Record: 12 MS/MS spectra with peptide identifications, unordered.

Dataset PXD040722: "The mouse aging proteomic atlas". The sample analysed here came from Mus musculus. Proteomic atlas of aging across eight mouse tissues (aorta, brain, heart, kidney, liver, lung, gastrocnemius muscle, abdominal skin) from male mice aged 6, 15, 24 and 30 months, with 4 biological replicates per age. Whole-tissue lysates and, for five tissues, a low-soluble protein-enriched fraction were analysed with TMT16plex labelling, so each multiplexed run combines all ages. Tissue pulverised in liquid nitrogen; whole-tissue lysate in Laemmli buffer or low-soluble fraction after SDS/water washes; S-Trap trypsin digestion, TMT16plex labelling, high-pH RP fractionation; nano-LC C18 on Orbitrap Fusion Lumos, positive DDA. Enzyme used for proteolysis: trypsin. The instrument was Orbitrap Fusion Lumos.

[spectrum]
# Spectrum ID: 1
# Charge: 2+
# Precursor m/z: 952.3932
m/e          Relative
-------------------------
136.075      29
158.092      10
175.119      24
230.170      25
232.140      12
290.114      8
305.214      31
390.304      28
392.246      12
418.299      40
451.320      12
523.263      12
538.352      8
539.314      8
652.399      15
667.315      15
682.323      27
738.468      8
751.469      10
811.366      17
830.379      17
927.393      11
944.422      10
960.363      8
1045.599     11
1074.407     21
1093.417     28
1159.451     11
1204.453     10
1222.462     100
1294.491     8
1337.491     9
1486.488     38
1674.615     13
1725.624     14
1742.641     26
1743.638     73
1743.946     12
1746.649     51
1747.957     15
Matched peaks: 175.119 [y1], 232.140 [y2], 523.263 [y4], 667.315 [y6], 830.379 [y7], 944.422 [y8], 1093.417 [y9], 1222.462 [y10], 1337.491 [y11], 1486.488 [y12], 418.299 [b1], 682.323 [b3], 811.366 [b4], 960.363 [b5], 1074.407 [b6], 1294.491 [b8], 158.092 [y1-NH3], 927.393 [y8-NH3], 1204.453 [y10-H2O], 390.304 [a1], 136.075 [immonium Y], 305.214 [whole tag]
Call: [+304.2071]-IC[+45.9877]DEC[+45.9877]NYGSYQGR (prob. 0.90)
Source protein: PHD finger-like domain-containing protein 5A (Phf5a, P83870); Location: 45-57

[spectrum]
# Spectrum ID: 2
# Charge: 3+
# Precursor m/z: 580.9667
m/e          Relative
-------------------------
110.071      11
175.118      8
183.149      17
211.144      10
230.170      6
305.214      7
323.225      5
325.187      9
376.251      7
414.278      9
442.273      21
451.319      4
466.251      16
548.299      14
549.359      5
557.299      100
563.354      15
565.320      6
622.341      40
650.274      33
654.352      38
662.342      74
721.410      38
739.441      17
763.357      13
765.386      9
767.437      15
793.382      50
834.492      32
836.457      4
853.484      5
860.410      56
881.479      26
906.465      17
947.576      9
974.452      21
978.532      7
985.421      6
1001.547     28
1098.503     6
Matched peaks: 175.118 [y1], 650.274 [y6], 763.357 [y7], 860.410 [y8], 974.452 [y9], 442.273 [b1], 557.299 [b2], 654.352 [b3], 767.437 [b4], 881.479 [b5], 978.532 [b6], 414.278 [a1], 739.441 [a4], 853.484 [a5], 183.149 [int(PL-CO)], 211.144 [int(PL)], 325.187 [int(PLN)], 110.071 [immonium H], 305.214 [whole tag]
Call: [+304.2071]-HDPLNPLC[+45.9877]PGATR (prob. 0.90)
Source protein: Galactose-1-phosphate uridylyltransferase (Galt, Q03249); Location: 68-80

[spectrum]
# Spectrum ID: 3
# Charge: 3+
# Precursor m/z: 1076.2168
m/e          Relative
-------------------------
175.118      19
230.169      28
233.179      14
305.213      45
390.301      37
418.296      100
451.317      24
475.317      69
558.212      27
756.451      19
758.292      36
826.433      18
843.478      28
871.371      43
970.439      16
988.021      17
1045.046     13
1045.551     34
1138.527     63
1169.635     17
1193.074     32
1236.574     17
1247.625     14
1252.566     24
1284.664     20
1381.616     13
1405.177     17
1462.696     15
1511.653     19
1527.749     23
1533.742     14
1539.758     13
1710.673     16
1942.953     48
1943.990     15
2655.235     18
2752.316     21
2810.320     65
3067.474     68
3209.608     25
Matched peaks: 175.118 [y1], 558.212 [y4], 758.292 [y6], 871.371 [y7], 970.439 [y8], 1138.527 [y10], 1252.566 [y11], 1381.616 [y12], 1942.953 [y14], 2655.235 [y22], 2752.316 [y23], 1405.177 [y24²⁺], 418.296 [b1], 475.317 [b2], 756.451 [b5], 843.478 [b6], 1169.635 [b10], 1284.664 [b11], 988.021 [b14²⁺], 1045.046 [b15²⁺], 390.301 [a1], 305.213 [whole tag]
Call: [+304.2071]-LGPPSSPSAADK[+304.2071]EENPAVLAESC[+45.9877]FR (prob. 0.90)
Source protein: Protein EFR3 homolog A (Efr3a, Q8BG67); Location: 215-239

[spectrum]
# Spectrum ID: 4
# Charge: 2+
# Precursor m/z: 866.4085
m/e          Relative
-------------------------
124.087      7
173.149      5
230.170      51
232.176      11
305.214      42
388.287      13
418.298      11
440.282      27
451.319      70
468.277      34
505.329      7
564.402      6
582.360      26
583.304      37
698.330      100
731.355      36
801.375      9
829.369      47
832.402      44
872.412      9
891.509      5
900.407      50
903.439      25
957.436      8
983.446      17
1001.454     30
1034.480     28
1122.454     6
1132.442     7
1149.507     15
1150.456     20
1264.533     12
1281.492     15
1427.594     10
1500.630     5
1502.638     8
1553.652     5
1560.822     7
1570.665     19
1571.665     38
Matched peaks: 451.319 [y1], 582.360 [y2], 731.355 [y3], 832.402 [y4], 903.439 [y5], 1034.480 [y6], 1149.507 [y7], 1264.533 [y8], 468.277 [b1], 583.304 [b2], 698.330 [b3], 829.369 [b4], 900.407 [b5], 1001.454 [b6], 1150.456 [b7], 1281.492 [b8], 983.446 [b6-H2O], 1132.442 [b7-H2O], 440.282 [a1], 801.375 [a4], 872.412 [a5], 1122.454 [a7], 305.214 [whole tag]
Call: [+304.2071]-YDDMATC[+45.9877]MK[+304.2071] (prob. 0.90)
Source protein: 14-3-3 protein theta (Ywhaq, P68254); Location: 19-27

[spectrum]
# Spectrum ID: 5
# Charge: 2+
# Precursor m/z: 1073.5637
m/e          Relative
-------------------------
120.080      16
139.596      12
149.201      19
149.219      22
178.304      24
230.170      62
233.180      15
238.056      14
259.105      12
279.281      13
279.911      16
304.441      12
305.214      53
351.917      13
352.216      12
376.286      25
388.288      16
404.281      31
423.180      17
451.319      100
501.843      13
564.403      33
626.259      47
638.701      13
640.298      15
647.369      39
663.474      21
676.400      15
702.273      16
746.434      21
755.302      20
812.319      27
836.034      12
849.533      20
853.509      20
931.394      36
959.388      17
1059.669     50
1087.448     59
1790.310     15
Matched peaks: 451.319 [y1], 564.403 [y2], 663.474 [y3], 849.533 [y5], 1059.669 [y7], 626.259 [b3], 755.302 [b4], 812.319 [b5], 959.388 [b6], 1087.448 [b7], 931.394 [a6], 120.080 [immonium F], 305.214 [whole tag]
Call: [+304.2071]-GC[+45.9877]DEGFQPLGEVIK[+304.2071] (prob. 0.90)
Source protein: GRB10-interacting GYF protein 1 (Gigyf1, Q99MR1); Location: 515-528

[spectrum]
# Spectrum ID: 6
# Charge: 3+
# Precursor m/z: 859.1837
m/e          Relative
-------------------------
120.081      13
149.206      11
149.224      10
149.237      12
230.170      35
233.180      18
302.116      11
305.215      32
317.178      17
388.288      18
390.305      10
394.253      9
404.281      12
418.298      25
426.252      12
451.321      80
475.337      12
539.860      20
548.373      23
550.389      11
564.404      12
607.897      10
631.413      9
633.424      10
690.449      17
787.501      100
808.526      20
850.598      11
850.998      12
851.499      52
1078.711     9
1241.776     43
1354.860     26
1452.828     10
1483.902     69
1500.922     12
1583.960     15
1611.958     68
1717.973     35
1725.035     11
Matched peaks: 451.321 [y1], 550.389 [y2], 851.499 [y5], 426.252 [y5²⁺], 418.298 [b1], 850.598 [b2], 475.337 [b3²⁺], 1078.711 [b4], 539.860 [b4²⁺], 1241.776 [b5], 1354.860 [b6], 1483.902 [b7], 1611.958 [b8], 1725.035 [b9], 633.424 [y3-CH4SO], 690.449 [y4-CH4SO], 787.501 [y5-CH4SO], 394.253 [y5-CH4SO²⁺], 390.305 [a1], 1583.960 [a8], 302.116 [int(PGM[Oxidation])], 305.215 [whole tag]
Call: [TMTpro]-LK[TMTpro]VEYLEQLPGM[Oxidation]VK[TMTpro] (prob. 0.99)
Formula: C100[13C]21H202N20[15N]6O31S; Calculated monoisotopic mass: 2574.5277 Da; Source protein: Glutathione S-transferase Mu 4 (Gstm4, Q8R5I6); Location: 123-136

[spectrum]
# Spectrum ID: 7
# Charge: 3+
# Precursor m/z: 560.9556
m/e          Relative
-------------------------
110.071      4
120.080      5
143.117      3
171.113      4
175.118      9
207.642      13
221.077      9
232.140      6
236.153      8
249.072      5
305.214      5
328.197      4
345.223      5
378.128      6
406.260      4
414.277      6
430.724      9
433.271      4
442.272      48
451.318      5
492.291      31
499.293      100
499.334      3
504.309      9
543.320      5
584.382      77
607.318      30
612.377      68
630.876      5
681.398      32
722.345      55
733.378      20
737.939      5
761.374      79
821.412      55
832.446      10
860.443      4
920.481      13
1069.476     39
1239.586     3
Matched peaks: 175.118 [y1], 232.140 [y2], 345.223 [y3], 492.291 [y4], 607.318 [y5], 722.345 [y6], 821.412 [y7], 920.481 [y8], 1069.476 [y9], 1239.586 [y11], 442.272 [b1], 499.293 [b2], 612.377 [b3], 761.374 [b4], 860.443 [b5], 430.724 [b5²⁺], 328.197 [y3-NH3], 414.277 [a1], 584.382 [a3], 733.378 [a4], 832.446 [a5], 143.117 [int(GI-CO)], 171.113 [int(GI)], 221.077 [int(C[+45.9877]V-CO)], 249.072 [int(C[+45.9877]V)], 378.128 [int(DDF)], 110.071 [immonium H], 120.080 [immonium F], 305.214 [whole tag]
Call: [+304.2071]-HGIC[+45.9877]VVDDFLGR (prob. 0.90)
Source protein: Egl nine homolog 1 (Egln1, Q91YE3); Location: 182-193

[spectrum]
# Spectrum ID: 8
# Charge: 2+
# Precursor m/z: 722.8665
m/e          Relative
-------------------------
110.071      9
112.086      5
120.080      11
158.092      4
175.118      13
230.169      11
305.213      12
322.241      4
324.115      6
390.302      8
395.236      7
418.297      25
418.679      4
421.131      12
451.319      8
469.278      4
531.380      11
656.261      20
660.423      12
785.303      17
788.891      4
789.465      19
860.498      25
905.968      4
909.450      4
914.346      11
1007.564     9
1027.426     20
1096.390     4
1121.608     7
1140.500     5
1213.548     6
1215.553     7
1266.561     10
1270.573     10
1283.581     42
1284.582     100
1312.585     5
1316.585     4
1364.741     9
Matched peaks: 175.118 [y1], 324.115 [y2], 656.261 [y5], 785.303 [y6], 914.346 [y7], 1027.426 [y8], 418.297 [b1], 531.380 [b2], 660.423 [b3], 789.465 [b4], 860.498 [b5], 1007.564 [b6], 1121.608 [b7], 158.092 [y1-NH3], 421.131 [y3-NH3], 390.302 [a1], 112.086 [immonium R-NH3], 120.080 [immonium F], 305.213 [whole tag]
Call: [+304.2071]-LLEEAFNC[+45.9877]R (prob. 0.90)
Source protein: Thimet oligopeptidase (Thop1, Q8C1A5); Location: 239-247

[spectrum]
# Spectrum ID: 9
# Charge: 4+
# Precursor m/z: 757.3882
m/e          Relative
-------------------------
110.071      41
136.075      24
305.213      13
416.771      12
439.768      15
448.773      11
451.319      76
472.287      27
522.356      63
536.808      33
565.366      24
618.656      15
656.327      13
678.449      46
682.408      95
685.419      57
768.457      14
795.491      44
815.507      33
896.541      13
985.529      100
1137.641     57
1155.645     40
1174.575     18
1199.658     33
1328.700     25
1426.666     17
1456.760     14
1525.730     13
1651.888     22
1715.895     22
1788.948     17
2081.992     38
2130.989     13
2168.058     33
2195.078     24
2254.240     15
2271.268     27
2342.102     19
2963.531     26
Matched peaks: 451.319 [y1], 522.356 [y2], 685.419 [y3], 1715.895 [y12], 2130.989 [y15], 682.408 [b3], 795.491 [b4], 896.541 [b5], 1174.575 [b7], 656.327 [b8²⁺], 1426.666 [b9], 1525.730 [b10], 2081.992 [b15], 2195.078 [b16], 2342.102 [b17], 768.457 [y4-CH4SO], 985.529 [y6-NH3], 1651.888 [y12-CH4SO], 1788.948 [y13-CH4SO], 110.071 [immonium H], 136.075 [immonium Y], 305.213 [whole tag]
Call: [+304.2071]-TYILTC[+45.9877]EHDVLRDDGIM[+15.9949]YAK[+304.2071] (prob. 0.90)
Source protein: Neutral cholesterol ester hydrolase 1 (Nceh1, Q8BLF1); Location: 340-359

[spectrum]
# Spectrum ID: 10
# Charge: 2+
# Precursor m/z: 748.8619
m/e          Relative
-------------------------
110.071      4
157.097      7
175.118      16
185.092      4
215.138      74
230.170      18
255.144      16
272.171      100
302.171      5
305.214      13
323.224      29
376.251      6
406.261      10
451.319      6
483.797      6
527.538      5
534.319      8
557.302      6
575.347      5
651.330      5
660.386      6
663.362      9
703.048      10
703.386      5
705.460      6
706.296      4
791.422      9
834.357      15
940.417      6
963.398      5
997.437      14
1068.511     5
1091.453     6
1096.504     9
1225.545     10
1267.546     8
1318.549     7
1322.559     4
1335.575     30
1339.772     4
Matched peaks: 175.118 [y1], 272.171 [y2], 557.302 [y5], 706.296 [y6], 834.357 [y7], 963.398 [y8], 1091.453 [y9], 406.261 [b1], 534.319 [b2], 663.362 [b3], 791.422 [b4], 940.417 [b5], 997.437 [b6], 1096.504 [b7], 1225.545 [b8], 255.144 [y2-NH3], 1068.511 [a7], 157.097 [int(GV)], 305.214 [whole tag]
Call: [+304.2071]-TQEQC[+45.9877]GVEPR (prob. 0.90)
Source protein: Protein phosphatase 1 regulatory subunit 1A (Ppp1r1a, Q9ERT9); Location: 143-152

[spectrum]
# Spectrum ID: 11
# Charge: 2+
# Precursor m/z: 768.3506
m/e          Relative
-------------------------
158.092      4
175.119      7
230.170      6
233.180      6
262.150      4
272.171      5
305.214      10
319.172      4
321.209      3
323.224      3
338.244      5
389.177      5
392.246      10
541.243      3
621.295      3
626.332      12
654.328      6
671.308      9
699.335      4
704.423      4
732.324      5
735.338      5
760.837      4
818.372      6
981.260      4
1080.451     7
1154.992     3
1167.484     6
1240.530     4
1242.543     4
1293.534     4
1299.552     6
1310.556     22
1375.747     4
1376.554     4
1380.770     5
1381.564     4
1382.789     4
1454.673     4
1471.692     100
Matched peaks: 175.119 [y1], 262.150 [y2], 319.172 [y3], 621.295 [y7], 735.338 [y8], 392.246 [b1], 541.243 [b2], 654.328 [b3], 158.092 [y1-NH3], 389.177 [y4-NH3], 818.372 [y9-CH4SO], 1080.451 [y11-CH4SO], 626.332 [a3], 305.214 [whole tag]
Call: [+304.2071]-SC[+45.9877]IM[+15.9949]NSGASGSR (prob. 0.90)
Source protein: Disintegrin and metalloproteinase domain-containing protein 9 (Adam9, Q61072); Location: 369-380

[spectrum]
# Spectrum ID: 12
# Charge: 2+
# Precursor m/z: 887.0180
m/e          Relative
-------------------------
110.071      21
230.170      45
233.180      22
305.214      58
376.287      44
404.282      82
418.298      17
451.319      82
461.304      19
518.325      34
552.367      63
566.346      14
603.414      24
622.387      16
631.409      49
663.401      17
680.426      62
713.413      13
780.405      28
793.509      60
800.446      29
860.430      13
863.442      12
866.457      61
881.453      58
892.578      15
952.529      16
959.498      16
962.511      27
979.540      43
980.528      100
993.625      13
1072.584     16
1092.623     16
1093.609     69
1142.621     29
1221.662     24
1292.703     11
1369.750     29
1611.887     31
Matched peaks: 451.319 [y1], 552.367 [y2], 680.426 [y3], 793.509 [y4], 892.578 [y5], 993.625 [y6], 1142.621 [y7], 1369.750 [y10], 404.282 [b1], 461.304 [b2], 518.325 [b3], 631.409 [b4], 780.405 [b5], 881.453 [b6], 980.528 [b7], 1093.609 [b8], 1221.662 [b9], 663.401 [y3-NH3], 863.442 [b6-H2O], 962.511 [b7-H2O], 376.287 [a1], 603.414 [a4], 952.529 [a7], 305.214 [whole tag]
Call: [+304.2071]-VGGIC[+45.9877]TVIQTK[+304.2071] (prob. 0.90)
Source protein: Glycogen [starch] synthase, liver (Gys2, Q8VCB3); Location: 41-51